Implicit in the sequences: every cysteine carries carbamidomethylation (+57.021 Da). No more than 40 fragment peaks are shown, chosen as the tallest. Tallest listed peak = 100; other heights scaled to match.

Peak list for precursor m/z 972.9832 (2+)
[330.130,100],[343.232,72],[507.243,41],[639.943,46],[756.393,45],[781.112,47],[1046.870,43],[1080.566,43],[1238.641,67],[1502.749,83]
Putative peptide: EEAITYGEQYGLTFPVK [0.90]
Modifications: none; Calculated mass: 1943.9517 Da; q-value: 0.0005; From protein: Argininosuccinate synthase (argG, B1XN65); Residues: 155-171; Residues whose order the peaks leave open: E1-A3, T5-Y6, G7-F14, P15-K17
Ion assignments:
[330.130,100] [b3],[343.232,72] [y3],[507.243,41] [n/a],[639.943,46] [n/a],[756.393,45] [n/a],[781.112,47] [n/a],[1046.870,43] [n/a],[1080.566,43] [n/a],[1238.641,67] [y11],[1502.749,83] [y13]

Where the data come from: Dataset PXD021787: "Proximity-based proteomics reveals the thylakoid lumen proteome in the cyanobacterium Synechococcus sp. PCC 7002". Organisms in this study: Synechococcus sp. and Picosynechococcus sp. PCC 7002. Conditions of this sample: strain: PCC 7002; material: cells; medium: A+ medium, 37 °C, continuous light; treatment: biotin-phenol 2.5 mM 30 min then H2O2 10 mM 1 min (APEX2 labelling); extract: streptavidin enrichment of biotinylated proteins, on-bead trypsin digest. Peptides were generated by digestion with trypsin. The mass spectrometer used for acquisition was Q Exactive HF-X. Fragment m/z values are singly charged equivalents where a charge could be assigned, and as recorded otherwise.